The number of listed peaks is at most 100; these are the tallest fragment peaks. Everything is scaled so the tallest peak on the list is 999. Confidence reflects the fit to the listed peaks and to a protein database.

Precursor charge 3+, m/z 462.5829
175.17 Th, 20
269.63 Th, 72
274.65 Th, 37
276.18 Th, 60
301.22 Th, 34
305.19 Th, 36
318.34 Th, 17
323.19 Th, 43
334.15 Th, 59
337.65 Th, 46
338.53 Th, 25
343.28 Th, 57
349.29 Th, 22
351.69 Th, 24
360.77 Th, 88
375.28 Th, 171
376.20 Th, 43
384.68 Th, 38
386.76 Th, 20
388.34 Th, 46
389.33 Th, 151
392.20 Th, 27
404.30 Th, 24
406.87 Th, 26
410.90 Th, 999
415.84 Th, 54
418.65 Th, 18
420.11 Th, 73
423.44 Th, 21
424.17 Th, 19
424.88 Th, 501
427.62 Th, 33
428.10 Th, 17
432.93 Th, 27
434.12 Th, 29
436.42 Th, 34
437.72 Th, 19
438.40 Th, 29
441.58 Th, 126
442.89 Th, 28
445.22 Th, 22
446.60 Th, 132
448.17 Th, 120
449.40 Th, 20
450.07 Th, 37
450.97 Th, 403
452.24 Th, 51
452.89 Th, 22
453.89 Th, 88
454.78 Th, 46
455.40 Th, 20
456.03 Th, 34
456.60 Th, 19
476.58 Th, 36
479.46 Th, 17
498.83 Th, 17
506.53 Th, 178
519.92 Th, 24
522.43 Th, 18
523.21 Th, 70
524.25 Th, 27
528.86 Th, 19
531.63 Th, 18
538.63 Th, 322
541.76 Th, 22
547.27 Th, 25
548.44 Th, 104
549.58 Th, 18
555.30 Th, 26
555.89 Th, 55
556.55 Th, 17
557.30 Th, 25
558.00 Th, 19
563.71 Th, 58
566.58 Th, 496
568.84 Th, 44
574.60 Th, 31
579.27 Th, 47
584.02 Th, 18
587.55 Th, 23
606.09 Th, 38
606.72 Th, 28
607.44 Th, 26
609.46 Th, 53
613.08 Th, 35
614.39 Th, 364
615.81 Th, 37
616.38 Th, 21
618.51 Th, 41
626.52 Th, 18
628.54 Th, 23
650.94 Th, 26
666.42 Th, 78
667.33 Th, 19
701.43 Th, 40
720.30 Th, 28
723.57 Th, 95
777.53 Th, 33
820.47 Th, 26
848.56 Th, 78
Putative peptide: [+304.2071]-SSSPGGAYVTR (firm)
Modifications: a TMTpro tag on the N-terminus
Calculated monoisotopic mass: 1384.7271 Da
Bonds covered: 7 of 10
Organism: Mus musculus
Precursor neutral mass: 1384.727 Da
Order not shown by the fragments: S1-S3, T10-R11
Peaks accounted for: y2 = 276.18, b5 2+ = 360.77, y3 = 375.28, y3 iso1 = 376.20, b6 2+ = 389.33, y8 2+ = 410.90, b7 2+ = 424.88, b8 2+ = 506.53, y4 or a3 = 538.63, b3-H2O = 548.44, b3-H2O iso1 = 549.58, b3 = 566.58, y5 = 609.46, y6 = 666.42, y6 iso1 = 667.33, y7 = 723.57, b6 = 777.53, y8 = 820.47, b7 = 848.56

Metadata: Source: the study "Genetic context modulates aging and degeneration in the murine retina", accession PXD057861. In terms of species, the sample is from Mus musculus. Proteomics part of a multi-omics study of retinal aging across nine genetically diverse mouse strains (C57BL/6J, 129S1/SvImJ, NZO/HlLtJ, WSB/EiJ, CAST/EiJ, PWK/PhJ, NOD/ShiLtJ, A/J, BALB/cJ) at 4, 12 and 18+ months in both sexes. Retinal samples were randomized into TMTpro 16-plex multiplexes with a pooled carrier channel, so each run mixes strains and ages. Recorded for this sample: material: retina; mixed conditions: nine mouse strains at 4, 12 and 18 months, both sexes, plus pooled carrier channel. The protease here was trypsin. The instrument was Orbitrap Eclipse, and the fragmentation method was CID. Fragment tolerance: 0.5 m/z.